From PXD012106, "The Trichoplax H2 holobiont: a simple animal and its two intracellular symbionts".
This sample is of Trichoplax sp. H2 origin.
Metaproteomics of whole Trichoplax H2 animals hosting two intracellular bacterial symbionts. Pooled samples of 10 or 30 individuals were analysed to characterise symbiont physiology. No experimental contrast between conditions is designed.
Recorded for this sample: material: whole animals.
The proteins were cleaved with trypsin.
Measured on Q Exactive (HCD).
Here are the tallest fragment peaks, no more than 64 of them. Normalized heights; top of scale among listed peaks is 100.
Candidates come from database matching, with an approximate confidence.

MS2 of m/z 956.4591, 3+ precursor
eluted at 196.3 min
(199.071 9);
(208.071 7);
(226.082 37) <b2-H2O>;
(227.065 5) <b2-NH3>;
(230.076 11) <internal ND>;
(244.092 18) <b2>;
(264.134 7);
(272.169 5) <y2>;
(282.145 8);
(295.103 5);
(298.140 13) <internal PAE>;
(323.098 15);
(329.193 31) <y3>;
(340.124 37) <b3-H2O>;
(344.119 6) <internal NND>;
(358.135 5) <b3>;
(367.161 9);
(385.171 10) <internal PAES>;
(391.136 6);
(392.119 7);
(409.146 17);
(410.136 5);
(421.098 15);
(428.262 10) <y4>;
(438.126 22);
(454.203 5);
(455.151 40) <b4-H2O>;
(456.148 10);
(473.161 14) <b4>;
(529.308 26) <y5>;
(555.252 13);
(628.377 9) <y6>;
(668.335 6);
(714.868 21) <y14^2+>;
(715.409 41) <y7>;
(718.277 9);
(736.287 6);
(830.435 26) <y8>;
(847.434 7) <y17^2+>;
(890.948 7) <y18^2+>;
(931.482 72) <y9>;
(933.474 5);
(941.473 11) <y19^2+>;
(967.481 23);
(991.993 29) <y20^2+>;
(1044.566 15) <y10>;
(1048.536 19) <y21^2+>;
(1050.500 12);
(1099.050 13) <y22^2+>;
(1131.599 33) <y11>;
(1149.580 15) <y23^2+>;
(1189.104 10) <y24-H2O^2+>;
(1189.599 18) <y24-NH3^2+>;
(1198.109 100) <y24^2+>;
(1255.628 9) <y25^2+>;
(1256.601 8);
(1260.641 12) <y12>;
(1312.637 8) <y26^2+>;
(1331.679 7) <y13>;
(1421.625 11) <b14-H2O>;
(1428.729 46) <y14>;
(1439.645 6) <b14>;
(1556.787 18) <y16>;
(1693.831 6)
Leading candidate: ENNDPTTLTTSHGAPAESITDSVTVGPR (confidence 99%)
PTMs: none
Calculated monoisotopic mass: 2866.3581 Da
Precursor error: -0.9 ppm
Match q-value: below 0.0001
From protein: Catalase (TRIADDRAFT_63434, B3SC13)